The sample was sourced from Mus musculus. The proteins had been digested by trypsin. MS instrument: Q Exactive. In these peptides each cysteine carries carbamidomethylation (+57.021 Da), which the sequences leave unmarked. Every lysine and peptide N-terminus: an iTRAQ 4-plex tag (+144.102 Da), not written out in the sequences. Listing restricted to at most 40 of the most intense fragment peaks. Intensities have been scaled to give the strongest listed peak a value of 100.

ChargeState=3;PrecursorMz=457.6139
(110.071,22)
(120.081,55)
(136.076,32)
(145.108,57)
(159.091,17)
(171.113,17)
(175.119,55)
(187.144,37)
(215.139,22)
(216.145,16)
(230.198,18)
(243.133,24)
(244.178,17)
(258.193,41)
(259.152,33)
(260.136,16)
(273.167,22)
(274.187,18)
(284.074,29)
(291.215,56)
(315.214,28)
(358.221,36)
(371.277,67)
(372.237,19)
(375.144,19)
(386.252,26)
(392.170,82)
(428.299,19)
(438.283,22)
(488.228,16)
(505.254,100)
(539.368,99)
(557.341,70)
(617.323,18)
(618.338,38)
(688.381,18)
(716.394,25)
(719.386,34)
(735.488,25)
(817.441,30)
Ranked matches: {"LLPAITILGCR": "very high"}
Formula: C59[13C]3H111N16[15N]O15S; Species: Mus musculus; Precursor neutral mass: 1369.820 Da
Peak labels: 145.108 whole tag; 171.113 LG internal; 175.119 y1; 187.144 IT-CO internal; 215.139 IT internal; 230.198 a1; 258.193 b1; 371.277 b2; 375.144 y3-NH3; 392.170 y3; 488.228 y4-NH3; 505.254 y4; 539.368 b4; 618.338 y5; 719.386 y6; 735.488 b6-H2O